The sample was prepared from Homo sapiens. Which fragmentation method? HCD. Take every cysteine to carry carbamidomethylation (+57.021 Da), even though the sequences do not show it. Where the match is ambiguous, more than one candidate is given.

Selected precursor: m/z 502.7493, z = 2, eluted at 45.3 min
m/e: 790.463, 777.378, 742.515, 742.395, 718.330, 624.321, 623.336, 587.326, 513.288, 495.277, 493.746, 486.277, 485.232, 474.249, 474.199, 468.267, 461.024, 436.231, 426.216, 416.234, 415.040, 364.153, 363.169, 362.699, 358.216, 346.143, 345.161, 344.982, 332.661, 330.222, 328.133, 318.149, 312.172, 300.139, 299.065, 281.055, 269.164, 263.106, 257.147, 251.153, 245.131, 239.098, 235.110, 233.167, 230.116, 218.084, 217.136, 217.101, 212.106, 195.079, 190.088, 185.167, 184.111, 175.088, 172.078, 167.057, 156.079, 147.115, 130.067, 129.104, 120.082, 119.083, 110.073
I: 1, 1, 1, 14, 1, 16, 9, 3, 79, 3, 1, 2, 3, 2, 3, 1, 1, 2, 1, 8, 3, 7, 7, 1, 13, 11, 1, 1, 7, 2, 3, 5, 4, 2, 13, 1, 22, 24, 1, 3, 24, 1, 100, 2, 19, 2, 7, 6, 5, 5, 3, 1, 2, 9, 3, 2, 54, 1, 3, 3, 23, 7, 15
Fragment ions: y1 156.079, y2 269.164, y3 416.234, y4 513.288, y4^2 257.147, y6 742.395, b2 263.106, b3 364.153, y2-H2O 251.153, y4-H2O 495.277, y5-NH3 624.321, y6-H2O^2 362.699, y7-H2O^2 436.231, b3-H2O 346.143, b4-H2O 474.199, b6-H2O 718.330, a2 235.110, parent-H2O^2 493.746, TQ-H2O internal 212.106, PF-CO internal 217.136, TQ internal 230.116, PF internal 245.131, PFI internal 358.216, QPFI internal 486.277, immonium H 110.073, immonium F 120.082
Interpretation: DFTQPFIH
Certainty: 99%
Mods: none | Molecular formula: C48H65N11O13 | Calculated monoisotopic mass: 1003.4763 Da | Error: +7.7 ppm | From protein: Translation initiation factor eIF2 assembly protein (CDC123, O75794) | Protein positions: 143-150 | Taxon: Homo sapiens | Neutral mass: 1003.484 Da